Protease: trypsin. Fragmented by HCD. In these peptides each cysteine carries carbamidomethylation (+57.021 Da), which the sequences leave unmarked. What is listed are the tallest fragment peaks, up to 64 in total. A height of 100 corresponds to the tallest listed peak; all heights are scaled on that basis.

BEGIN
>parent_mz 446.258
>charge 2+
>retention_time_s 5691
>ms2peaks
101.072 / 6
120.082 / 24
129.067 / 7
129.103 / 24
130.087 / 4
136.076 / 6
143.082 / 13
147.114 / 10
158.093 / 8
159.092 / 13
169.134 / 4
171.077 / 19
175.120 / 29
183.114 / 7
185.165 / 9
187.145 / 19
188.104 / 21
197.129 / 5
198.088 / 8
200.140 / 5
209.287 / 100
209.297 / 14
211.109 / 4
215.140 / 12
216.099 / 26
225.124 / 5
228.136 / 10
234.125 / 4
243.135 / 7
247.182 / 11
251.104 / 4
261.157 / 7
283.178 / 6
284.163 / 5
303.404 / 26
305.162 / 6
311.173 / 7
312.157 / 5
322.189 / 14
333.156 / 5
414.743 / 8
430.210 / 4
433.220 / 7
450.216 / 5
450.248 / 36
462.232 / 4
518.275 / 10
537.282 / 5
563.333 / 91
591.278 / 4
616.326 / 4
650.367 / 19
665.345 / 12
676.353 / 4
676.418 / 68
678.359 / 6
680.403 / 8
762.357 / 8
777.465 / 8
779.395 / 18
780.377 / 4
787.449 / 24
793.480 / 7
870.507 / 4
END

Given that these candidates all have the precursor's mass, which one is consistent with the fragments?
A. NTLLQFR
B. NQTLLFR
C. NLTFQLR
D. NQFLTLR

Which one? A, NTLLQFR. Tally of matched b and y ions: 7 for A, 3 for B, 4 for C and 2 for D.

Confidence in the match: 99%
Interpreted peaks: {"101.072": "Imm-Q", "120.082": "Imm-F", "158.093": "y1-NH3", "175.120": "y1", "187.145": "internal-TL-CO", "188.104": "a2", "197.129": "internal-TL-H2O", "198.088": "b2-H2O", "215.140": "internal-TL", "216.099": "b2", "305.162": "y2-NH3", "311.173": "b3-H2O", "312.157": "b3-NH3", "322.189": "y2", "433.220": "y3-NH3", "450.248": "y3", "563.333": "y4", "676.418": "y5", "777.465": "y6"}